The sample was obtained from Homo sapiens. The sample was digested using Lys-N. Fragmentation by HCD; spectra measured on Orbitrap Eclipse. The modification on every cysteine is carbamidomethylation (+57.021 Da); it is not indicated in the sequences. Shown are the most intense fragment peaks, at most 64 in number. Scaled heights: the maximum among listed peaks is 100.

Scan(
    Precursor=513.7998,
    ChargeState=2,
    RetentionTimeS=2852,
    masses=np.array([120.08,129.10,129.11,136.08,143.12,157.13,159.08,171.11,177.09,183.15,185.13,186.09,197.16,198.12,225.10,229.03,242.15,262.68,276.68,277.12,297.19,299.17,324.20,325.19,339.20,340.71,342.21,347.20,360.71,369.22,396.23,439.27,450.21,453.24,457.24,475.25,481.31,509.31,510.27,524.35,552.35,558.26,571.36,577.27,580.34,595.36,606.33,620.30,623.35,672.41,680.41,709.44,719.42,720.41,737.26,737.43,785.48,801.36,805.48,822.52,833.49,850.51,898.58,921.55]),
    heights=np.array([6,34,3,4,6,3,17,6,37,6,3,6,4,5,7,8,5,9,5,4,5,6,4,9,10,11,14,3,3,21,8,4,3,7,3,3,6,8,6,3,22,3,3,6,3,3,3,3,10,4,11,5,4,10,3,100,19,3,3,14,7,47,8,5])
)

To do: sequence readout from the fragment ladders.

The precursor ion at m/z 513.7998 carries charge 2+, so its neutral mass is 1025.585 Da.

Series: y; read from: C-terminus; start: water plus a proton (19.018):
y2 177.09: +158.07 = possibly A + S, or G + T (order not shown)
y4 347.20: +170.11 = possibly A + V, or G + L/I (order not shown)
y5 475.25: +128.05 = Q
Intact peptide (MH+) less the final y ion: 551.34 = residues left unassigned

Series: b; read from: N-terminus; start: a proton (1.007):
b ion 342.21: +341.20 = residues left unassigned
b ion 439.27: +97.06 = P
b ion 552.35: +113.08 = L/I
b ion 680.41: +128.06 = Q
b ion 737.43: +57.02 = G
b ion 850.51: +113.08 = L/I
b ion 921.55: +71.04 = A
Beyond the last b ion, up to the whole peptide (MH+, less water): 87.03 = S

These steps get as far as {341.20}PLQGLAS, leaving the gaps open. L stands for leucine or isoleucine, which have the same mass.

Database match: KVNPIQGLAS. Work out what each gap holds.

341.20 = KVN (calculated 341.206)
Its calculated mass is 1025.587 Da, and the precursor gives 1025.585.

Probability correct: 99%
Fragment matches:
143.12	internal GL-CO
157.13	internal LA-CO
159.08	y2-H2O
171.11	internal GL
177.09	y2
185.13	internal LA
186.09	internal QG
242.15	internal IQ
276.68	b5++
299.17	internal IQG
324.20	b3-H2O
325.19	b3-NH3
339.20	internal PIQ
340.71	b6++
342.21	b3
347.20	y4
360.71	b7-NH3++
369.22	b7++
396.23	internal PIQG
439.27	b4
453.24	internal NPIQ
457.24	y5-H2O
475.25	y5
509.31	internal PIQGL
524.35	a5
552.35	b5
580.34	internal PIQGLA
680.41	b6
709.44	a7
719.42	b7-H2O
720.41	b7-NH3
737.43	b7
822.52	a8
833.49	b8-NH3
850.51	b8
921.55	b9